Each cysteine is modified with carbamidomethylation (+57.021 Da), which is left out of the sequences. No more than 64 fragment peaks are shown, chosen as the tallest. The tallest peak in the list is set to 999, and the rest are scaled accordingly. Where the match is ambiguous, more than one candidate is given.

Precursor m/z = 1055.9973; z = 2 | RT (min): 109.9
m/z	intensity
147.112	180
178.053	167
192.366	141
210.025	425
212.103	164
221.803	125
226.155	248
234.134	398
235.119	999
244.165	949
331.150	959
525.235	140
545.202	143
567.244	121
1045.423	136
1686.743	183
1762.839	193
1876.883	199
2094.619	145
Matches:
* HPNPVFTANDGYDLYYPK (weak)
Precursor neutral mass: 2109.980 Da
Fragment annotation: 147.112 y1; 244.165 y2; 1762.839 y15; 1876.883 y16; 235.119 b2; 226.155 y2-H2O; 331.150 b3-H2O; 1686.743 b15-H2O; 212.103 internal-PN

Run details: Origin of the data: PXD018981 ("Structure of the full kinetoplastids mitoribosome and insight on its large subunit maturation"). The study's record names Leishmania tarentolae and Trypanosoma cruzi cruzi. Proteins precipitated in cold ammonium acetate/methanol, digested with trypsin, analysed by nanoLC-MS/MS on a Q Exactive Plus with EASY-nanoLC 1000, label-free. Protease for the digest: trypsin.